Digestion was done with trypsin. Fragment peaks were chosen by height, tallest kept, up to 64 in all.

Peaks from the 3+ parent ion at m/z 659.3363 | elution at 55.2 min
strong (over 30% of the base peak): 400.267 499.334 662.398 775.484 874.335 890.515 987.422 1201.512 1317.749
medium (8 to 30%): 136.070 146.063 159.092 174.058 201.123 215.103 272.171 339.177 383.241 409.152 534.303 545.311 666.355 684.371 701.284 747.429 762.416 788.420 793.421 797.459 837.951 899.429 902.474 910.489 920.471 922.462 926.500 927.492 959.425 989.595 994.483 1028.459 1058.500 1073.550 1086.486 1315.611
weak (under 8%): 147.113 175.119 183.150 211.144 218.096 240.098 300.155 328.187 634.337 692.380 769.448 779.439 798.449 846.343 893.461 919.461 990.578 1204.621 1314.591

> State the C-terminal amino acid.
K, that is, lysine.

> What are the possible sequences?
[Acetyl]-MENDRGEIVDLYVPRK - 99%

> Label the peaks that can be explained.
y1: 147.113
y3: 400.267
y4: 499.334
y5: 662.398
y6: 775.484
y7: 890.515
b1: 174.058
b7: 874.335
b8: 987.422
b9: 1086.486
b10: 1201.512
b11: 1314.591
y3-NH3: 383.241
y15-NH3(2+): 893.461
a1: 146.063
a7: 846.343
a8: 959.425
a9: 1058.500
int VD: 215.103
int GEI: 300.155
int IVD: 328.187

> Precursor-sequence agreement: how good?
Compared with the calculated m/z (659.3350), the error amounts to +1.9 ppm.